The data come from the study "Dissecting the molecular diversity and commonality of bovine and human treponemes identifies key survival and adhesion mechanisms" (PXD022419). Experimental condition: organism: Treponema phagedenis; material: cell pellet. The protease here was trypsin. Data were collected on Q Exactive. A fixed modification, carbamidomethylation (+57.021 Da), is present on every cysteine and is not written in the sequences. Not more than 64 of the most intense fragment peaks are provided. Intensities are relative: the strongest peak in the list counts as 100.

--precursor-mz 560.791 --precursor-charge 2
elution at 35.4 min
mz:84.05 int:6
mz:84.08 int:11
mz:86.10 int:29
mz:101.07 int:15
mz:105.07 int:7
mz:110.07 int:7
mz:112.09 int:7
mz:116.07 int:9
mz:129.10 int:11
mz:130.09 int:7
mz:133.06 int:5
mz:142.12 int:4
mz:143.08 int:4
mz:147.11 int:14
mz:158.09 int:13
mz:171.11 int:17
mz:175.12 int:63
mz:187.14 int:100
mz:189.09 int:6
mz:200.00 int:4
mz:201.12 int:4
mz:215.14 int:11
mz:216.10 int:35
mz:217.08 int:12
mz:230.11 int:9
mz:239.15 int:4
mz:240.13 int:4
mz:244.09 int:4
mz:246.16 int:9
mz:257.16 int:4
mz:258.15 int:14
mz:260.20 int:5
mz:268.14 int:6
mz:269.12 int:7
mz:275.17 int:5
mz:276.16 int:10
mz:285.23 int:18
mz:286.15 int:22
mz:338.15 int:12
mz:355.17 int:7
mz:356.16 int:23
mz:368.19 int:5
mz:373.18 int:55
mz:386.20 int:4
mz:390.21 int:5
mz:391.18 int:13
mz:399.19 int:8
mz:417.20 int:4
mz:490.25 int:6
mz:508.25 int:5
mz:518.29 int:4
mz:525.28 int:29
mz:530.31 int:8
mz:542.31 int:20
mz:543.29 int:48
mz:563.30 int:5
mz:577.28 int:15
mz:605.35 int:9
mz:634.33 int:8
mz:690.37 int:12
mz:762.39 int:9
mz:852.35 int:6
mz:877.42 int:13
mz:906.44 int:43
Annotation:
147.11	y(1) +K
276.16	y(2) +E
391.18	y(3) +D
490.25	y(4) +V
577.28	y(5) +S
690.37	y(6) +L
906.44	y(8) +SE
215.14	b(2) +TI
129.10	y(1)-H2O
130.09	y(1)-NH3
258.15	y(2)-H2O
187.14	a(2)
417.20	internal SELS
84.05	E-H2O immonium
84.08	K-NH3 immonium
86.10	L/I immonium
Top hit: TISELSVDEK
How sure: secure
PTMs: none; Monoisotopic mass: 1119.5659 Da; Intensity explained: 34%; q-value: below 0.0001; Neutral mass: 1119.567 Da; Order not shown by the fragments: T1-I2, S3-E4
Probable second peptide in the scan: DQDGAAMSLGR [z=2] - y(1) 175.12, b(2) 244.09, y(5) 563.30, y(6) 634.33, y(8) 762.39, y(9) 877.42